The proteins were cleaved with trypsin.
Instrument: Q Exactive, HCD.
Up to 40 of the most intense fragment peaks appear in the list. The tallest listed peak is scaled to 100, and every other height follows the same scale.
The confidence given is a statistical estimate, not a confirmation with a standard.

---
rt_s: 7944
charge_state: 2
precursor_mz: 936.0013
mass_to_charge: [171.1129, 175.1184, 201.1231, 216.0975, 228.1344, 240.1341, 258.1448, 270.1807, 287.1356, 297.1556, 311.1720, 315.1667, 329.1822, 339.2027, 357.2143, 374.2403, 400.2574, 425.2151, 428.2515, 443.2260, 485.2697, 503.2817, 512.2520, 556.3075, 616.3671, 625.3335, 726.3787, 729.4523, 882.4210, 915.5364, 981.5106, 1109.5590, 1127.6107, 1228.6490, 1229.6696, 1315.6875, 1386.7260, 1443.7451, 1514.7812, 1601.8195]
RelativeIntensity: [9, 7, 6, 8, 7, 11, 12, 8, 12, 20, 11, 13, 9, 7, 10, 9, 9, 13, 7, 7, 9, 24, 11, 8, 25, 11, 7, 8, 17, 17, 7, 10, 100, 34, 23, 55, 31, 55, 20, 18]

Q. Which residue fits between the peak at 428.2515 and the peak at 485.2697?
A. Difference 57.0182, in line with glycine (G) (residue mass 57.0215).

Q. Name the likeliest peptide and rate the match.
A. VGISAGASTPDWIIEQVK (near certain)

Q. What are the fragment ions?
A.
ion	m/z
y3 +QVK	374.2403
y4 +E	503.2817
y5 +I	616.3671
y6 +I	729.4523
y7 +W	915.5364
y9 +PD	1127.6107
y10 +T	1228.6490
y11 +S	1315.6875
y12 +A	1386.7260
y13 +G	1443.7451
y14 +A	1514.7812
y15 +S	1601.8195
b3 +VGI	270.1807
b4 +S	357.2143
b5 +A	428.2515
b6 +G	485.2697
b7 +A	556.3075
b4-18	339.2027
b8-18	625.3335
b9-18	726.3787
a5	400.2574
int. GI	171.1129
int. IS	201.1231
int. SAG	216.0975
int. QV	228.1344
int. GIS-18	240.1341
int. GIS	258.1448
int. SAGA	287.1356
int. GISA	329.1822
int. PDWI	512.2520

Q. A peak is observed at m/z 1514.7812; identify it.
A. Identity of m/z 1514.7812: y14 - the last 14 residues (AGASTPDWIIEQVK), charge 1+.